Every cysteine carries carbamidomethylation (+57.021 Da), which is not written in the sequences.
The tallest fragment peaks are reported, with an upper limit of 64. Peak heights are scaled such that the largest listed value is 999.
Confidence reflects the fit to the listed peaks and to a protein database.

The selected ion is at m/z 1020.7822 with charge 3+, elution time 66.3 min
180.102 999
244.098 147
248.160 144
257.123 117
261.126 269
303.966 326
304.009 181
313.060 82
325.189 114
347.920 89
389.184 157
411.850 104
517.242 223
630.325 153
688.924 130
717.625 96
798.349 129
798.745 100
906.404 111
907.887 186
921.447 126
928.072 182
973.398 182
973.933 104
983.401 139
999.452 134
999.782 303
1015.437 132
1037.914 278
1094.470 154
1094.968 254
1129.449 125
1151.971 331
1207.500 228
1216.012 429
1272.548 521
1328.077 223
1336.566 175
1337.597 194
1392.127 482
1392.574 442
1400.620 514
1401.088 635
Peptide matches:
* LM[Oxidation]QQLQDLEECREELDTDEYEETK	high, 90%
Calculated monoisotopic mass: 3059.3223 Da | Precursor error: +0.8 ppm | Intensity explained: 62% | Backbone bonds with an ion: 11 of 23 | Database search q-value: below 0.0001 | Protein match: Protein LZIC (LZIC, Q3SZ96) | Stretches of unproven order: L1-M2, E10-L15, D16-D18, E19-E22, T23-K24
Matched peaks: 180.10 (y3-H2O^2); 248.16 (y2); 257.12 (QQ internal); 261.13 (b2); 325.19 (b3-CH4SO); 389.18 (b3); 517.24 (b4); 630.33 (b5); 798.35 (y6); 973.40 (y15^2); 999.45 (p-CH4SO^3); 999.78 (p-CH4SO^3 isotope); 1015.44 (b16-NH3^2); 1037.91 (y16^2); 1094.47 (y17^2); 1094.97 (y17^2 isotope); 1129.45 (y9); 1151.97 (y18^2); 1207.50 (y19-NH3^2); 1216.01 (y19^2); 1272.55 (y20^2); 1328.08 (y21-NH3^2); 1336.57 (y21^2); 1400.62 (y22^2)

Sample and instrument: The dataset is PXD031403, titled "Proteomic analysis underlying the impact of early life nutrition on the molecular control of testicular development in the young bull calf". This one is from Bos taurus. Sample details: material: testes parenchyma. Proteins were subjected to digestion with trypsin. The peptide ions were fragmented by HCD; the mass spectrometer was Q Exactive.